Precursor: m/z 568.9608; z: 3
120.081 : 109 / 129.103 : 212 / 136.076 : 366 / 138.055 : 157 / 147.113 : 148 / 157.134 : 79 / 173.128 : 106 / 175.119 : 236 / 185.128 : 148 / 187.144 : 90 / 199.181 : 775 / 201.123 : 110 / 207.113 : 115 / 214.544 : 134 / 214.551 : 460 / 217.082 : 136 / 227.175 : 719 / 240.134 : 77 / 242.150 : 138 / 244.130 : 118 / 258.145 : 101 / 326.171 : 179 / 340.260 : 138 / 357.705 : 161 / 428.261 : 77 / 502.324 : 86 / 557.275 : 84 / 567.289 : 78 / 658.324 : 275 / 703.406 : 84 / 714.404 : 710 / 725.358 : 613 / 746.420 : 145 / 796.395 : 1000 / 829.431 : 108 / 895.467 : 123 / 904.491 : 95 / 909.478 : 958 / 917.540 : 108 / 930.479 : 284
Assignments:
- 147.11: y1
- 502.32: y4
- 714.40: y6
- 357.71: y6++
- 829.43: y7
- 930.48: y8
- 258.15: b2
- 129.10: y1-H2O
- 240.13: b2-H2O
- 557.28: b5-H2O
- 658.32: b6-H2O
- 326.17: internal PDL
Call: EKGM(ox)ITVTDPDLIEK
How sure: 90%
Chemical formula: C73H125N17O27S; Theoretical neutral mass: 1703.8652 Da; Explained intensity: 25%; Bonds covered: 6 of 14; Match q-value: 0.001; From protein: Ubiquitin-like modifier-activating enzyme 6 (UBA6, A0AVT1); Species: Homo sapiens

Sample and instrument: The sample analysed here came from Homo sapiens. Experimental condition: strain: HEK293; material: cell lysate pull-down (bound fraction); extract: nanotrap immunoprecipitation. The digesting enzyme was trypsin. Instrument used: Q Exactive HF. Fragments with a clear isotope pattern were recalculated as singly charged ions.